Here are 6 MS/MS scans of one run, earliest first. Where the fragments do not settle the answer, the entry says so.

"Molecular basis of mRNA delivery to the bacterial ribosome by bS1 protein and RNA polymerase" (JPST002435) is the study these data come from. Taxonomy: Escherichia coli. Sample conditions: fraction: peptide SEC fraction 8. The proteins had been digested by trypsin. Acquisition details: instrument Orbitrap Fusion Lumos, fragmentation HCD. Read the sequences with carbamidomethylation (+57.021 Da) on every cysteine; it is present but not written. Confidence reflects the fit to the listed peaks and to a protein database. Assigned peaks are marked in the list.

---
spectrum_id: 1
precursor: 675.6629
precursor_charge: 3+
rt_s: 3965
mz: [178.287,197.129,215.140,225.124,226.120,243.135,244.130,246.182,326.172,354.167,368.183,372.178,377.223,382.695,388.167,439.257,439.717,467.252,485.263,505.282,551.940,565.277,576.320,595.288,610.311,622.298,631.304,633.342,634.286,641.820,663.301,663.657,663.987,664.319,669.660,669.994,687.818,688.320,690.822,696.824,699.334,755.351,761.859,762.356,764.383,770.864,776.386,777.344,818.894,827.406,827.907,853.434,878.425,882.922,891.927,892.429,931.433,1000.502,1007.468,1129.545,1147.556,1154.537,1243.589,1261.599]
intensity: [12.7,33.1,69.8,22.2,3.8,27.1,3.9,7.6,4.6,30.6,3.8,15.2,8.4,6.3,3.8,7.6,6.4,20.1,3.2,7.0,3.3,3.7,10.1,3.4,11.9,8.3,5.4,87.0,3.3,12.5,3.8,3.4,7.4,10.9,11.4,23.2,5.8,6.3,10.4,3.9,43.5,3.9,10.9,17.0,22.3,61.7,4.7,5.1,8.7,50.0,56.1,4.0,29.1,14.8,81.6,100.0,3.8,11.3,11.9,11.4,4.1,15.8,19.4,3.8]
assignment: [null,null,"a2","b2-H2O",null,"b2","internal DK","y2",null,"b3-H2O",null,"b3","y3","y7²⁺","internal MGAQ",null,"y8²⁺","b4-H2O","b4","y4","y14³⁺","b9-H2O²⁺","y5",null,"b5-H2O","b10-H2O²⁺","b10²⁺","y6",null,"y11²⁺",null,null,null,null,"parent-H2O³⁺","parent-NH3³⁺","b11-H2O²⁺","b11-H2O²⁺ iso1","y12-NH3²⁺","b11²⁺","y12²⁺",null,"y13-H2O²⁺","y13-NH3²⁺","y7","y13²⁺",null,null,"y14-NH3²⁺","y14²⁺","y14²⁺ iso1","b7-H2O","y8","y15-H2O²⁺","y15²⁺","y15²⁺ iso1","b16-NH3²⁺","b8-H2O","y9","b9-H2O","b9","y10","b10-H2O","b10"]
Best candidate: EIELE[Methyl]DKFENMGAQMVK
Match confidence: highly likely
Other possibilities: none close

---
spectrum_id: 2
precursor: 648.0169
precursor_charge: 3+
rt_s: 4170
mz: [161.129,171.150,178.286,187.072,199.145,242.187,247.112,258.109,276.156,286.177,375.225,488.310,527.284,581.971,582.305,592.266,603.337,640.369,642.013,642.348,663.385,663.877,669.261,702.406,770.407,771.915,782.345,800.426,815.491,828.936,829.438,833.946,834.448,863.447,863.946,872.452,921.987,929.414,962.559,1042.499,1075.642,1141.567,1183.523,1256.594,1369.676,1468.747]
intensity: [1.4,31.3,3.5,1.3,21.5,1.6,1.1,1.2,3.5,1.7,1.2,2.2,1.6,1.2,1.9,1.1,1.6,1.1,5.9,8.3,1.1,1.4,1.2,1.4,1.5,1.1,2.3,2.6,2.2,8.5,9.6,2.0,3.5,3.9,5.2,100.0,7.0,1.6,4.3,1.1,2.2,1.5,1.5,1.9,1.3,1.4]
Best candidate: not identified

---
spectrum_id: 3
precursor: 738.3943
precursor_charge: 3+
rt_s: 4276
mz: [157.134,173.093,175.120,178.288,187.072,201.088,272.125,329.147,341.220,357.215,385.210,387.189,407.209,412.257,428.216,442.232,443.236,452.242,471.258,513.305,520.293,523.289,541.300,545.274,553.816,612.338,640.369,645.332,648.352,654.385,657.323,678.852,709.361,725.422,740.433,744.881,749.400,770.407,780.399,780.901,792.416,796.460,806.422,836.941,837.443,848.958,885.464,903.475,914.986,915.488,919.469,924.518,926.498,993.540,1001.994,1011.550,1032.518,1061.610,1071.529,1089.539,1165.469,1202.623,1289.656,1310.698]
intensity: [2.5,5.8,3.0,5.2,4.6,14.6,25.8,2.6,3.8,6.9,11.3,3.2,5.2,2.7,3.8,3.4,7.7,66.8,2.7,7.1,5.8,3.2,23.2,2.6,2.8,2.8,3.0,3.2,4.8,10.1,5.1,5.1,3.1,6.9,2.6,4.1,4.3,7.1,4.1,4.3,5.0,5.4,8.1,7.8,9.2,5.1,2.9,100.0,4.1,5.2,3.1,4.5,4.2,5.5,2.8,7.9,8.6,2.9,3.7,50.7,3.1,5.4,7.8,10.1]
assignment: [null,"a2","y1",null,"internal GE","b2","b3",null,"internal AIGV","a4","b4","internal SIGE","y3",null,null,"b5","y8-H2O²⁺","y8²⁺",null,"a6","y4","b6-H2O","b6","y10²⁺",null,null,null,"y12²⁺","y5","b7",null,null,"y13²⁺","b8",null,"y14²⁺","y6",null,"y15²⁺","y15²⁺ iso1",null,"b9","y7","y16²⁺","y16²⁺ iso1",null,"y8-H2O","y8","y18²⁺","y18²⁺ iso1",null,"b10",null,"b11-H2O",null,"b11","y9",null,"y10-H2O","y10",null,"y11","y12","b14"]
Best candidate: GE[Methyl]AIGVIAAQSIGEPGTQLTMR
Match confidence: highly likely
Other possibilities: none close

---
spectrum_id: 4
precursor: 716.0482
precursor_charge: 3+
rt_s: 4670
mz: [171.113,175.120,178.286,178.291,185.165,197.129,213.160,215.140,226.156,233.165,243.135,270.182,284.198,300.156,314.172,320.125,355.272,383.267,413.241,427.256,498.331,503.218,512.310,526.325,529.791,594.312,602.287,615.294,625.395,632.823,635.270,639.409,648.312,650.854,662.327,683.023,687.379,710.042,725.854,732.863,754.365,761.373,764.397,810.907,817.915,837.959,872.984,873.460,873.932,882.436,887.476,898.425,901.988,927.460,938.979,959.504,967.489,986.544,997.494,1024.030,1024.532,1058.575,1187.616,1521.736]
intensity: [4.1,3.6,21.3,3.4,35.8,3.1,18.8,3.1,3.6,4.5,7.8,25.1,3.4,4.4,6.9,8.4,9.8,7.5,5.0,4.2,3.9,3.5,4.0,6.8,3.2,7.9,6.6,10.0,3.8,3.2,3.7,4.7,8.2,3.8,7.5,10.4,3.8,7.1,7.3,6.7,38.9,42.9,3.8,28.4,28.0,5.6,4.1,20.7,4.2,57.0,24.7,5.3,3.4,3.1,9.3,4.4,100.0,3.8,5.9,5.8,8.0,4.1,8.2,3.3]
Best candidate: no reliable match

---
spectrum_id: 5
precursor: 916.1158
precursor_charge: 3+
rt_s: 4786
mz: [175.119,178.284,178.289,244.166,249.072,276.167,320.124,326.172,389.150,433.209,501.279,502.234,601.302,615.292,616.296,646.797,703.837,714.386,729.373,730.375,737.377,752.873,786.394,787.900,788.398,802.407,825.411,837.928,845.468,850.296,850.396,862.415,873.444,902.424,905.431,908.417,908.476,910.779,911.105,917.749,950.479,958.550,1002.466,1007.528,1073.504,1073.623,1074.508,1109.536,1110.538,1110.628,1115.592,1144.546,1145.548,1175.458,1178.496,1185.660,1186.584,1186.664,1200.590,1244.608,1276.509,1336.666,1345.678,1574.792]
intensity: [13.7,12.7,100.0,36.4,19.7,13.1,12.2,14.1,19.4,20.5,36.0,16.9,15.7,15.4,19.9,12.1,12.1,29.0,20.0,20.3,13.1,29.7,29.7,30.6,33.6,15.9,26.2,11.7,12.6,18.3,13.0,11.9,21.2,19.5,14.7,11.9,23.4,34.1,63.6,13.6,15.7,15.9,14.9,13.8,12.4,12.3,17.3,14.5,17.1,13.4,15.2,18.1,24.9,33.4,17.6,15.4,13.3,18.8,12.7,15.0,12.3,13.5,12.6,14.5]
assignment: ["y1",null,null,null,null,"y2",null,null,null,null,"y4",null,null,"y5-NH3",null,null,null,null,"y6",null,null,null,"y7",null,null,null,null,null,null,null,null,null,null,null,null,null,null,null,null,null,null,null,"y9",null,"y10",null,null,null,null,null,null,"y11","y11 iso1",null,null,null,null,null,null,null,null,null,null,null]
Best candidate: N[Deamidated]M[Oxidation]ITGAAQMDGAILVVAATDGPMPQTR
Match confidence: about even
Other possibilities: NM[Oxidation]ITGAAQ[Deamidated]MDGAILVVAATDGPMPQTR (less likely); NMITGAAQ[Deamidated]M[Oxidation]DGAILVVAATDGPMPQTR (less likely)

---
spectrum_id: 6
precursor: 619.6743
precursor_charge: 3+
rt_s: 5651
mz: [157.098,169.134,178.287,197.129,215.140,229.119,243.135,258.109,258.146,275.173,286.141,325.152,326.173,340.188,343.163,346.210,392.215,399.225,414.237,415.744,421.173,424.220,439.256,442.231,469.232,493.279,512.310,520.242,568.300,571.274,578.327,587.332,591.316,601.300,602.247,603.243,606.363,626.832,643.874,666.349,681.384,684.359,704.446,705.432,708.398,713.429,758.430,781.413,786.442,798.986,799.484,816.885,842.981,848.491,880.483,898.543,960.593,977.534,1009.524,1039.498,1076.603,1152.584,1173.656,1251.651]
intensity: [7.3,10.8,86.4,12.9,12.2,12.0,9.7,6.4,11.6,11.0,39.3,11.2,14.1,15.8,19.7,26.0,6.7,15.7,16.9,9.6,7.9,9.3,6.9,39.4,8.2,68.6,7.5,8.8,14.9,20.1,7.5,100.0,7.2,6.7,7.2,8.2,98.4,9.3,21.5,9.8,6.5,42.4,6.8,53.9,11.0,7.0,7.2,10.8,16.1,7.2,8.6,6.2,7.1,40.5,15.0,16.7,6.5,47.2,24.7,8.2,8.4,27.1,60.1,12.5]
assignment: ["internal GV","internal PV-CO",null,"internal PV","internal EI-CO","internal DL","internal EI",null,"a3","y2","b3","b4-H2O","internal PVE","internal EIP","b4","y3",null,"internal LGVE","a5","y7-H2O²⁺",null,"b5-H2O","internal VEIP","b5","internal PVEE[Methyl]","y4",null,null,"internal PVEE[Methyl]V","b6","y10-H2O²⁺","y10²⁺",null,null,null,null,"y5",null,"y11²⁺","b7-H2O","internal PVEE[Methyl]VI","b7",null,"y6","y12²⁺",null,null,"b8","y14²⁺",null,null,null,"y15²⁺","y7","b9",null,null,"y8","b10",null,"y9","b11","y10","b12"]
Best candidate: GDLGVEIPVEE[Methyl]VIFAQK
Match confidence: highly likely
Other possibilities: none close